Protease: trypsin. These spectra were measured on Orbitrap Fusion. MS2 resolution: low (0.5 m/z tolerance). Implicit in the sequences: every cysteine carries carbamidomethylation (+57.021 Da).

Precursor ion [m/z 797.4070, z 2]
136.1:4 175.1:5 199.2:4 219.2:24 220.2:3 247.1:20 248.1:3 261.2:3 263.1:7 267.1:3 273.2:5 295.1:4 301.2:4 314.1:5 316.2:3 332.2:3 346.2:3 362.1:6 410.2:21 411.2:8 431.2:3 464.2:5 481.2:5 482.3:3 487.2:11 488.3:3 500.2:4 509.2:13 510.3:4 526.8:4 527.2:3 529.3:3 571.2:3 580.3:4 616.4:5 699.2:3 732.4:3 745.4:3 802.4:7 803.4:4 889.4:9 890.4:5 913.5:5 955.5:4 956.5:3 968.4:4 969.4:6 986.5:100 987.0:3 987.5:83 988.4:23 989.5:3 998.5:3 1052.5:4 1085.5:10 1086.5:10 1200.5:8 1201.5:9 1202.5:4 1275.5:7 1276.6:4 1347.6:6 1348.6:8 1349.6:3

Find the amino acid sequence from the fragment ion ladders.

Neutral mass 1592.799 Da (precursor m/z 797.4070, 2+).

With water plus a proton (19.018) as the starting point, the y ladder from the C-terminus reads:
y1 175.1: +156.1 = R
y(n) 487.2: +312.1 = a gap consistent with R + R
y(n) 616.4: +129.2 = E
y(n) 802.4: +186.0 = W
y(n) 889.4: +87.0 = S
y(n) 986.5: +97.1 = P
y(n) 1085.5: +99.0 = V
y(n) 1200.5: +115.0 = D
y(n) 1347.6: +147.1 = F
From the end of the y ladder to the whole peptide (MH+): 246.2 = a gap, perhaps D + M, or F + V, or M(+15.99) + V

The b series goes from the N-terminus, and its starting value is a proton (1.007):
b2 247.1: +246.1 = a gap, perhaps D + M, or F + V, or M(+15.99) + V
b4 509.2: +262.1 = a gap, perhaps D + F, or D + M(+15.99), or M + M, or V + Y

Result: {246.1}FDVPSWE{312.1}R, incomplete where a mass is shown.

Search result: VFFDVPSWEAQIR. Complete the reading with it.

Gap 246.1 -> VF (246.137)
Gap 312.1 -> AQI (312.180)
The whole peptide comes to 1592.799 Da, against 1592.799 measured.

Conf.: 99%
Ion assignments:
175.1,y1
487.2,y4
616.4,y5
802.4,y6
889.4,y7
986.5,y8
1085.5,y9
1200.5,y10
1347.6,y11
247.1,b2
509.2,b4
968.4,y8-H2O
969.4,y8-NH3
219.2,a2
481.2,a4
580.3,a5
488.3,y4 13C
510.3,b4 13C
803.4,y6 13C
890.4,y7 13C